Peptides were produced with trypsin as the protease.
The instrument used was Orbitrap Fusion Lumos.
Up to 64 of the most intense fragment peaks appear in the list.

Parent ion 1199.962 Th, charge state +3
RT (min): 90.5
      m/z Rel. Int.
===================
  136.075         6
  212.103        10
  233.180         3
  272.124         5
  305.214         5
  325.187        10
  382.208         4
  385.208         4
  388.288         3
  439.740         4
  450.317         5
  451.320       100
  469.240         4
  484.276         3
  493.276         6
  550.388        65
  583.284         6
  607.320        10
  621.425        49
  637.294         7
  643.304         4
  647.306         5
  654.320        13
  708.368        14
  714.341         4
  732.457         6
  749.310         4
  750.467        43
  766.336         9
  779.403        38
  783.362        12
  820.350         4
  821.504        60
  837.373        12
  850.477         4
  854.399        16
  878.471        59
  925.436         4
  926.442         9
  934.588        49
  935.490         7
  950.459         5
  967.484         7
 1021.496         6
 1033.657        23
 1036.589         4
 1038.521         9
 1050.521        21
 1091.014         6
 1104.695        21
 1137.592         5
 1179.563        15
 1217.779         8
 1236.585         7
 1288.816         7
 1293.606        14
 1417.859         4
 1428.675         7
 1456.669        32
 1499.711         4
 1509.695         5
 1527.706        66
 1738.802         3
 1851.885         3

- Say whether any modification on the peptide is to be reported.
  Yes, as follows: a TMTpro tag on the N-terminus and a TMTpro tag on K31.

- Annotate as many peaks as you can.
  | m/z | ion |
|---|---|
| 451.320 | y1 +K(+304.21) |
| 550.388 | y2 +V |
| 621.425 | y3 +A |
| 750.467 | y4 +E |
| 821.504 | y5 +A |
| 934.588 | y6 +I |
| 1033.657 | y7 +V |
| 1104.695 | y8 +A |
| 1217.779 | y9 +L |
| 1288.816 | y10 +A |
| 1417.859 | y11 +E |
| 493.276 | b2 +(+304.21)-GM |
| 607.320 | b3 +N |
| 708.368 | b4 +T |
| 779.403 | b5 +A |
| 878.471 | b6 +V |
| 935.490 | b7 +G |
| 1050.521 | b8 +D |
| 1179.563 | b9 +E |
| 1236.585 | b10 +G |
| 1293.606 | b11 +G |
| 1456.669 | b12 +Y |
| 1527.706 | b13 +A |
| 1738.802 | b15 +PN |
| 1851.885 | b16 +L |
| 732.457 | y4-18 |
| 1509.695 | b13-18 |
| 850.477 | a6 |
| 1428.675 | a12 |
| 1499.711 | a13 |
| 212.103 | internal-PN |
| 272.124 | internal-VGD |
| 325.187 | internal-PNL |
| 382.208 | internal-PNLG |
| 385.208 | internal-AEAL |
| 469.240 | internal-PNLGS |
| 583.284 | internal-PNLGSN |
| 136.075 | Imm-Y |
| 305.214 | tag ion |

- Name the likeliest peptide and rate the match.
  (+304.21)-GMNTAVGDEGGYAPNLGSNAEALAVIAEAVK(+304.21)
Est. probability: 99%
Alternatives: none in contention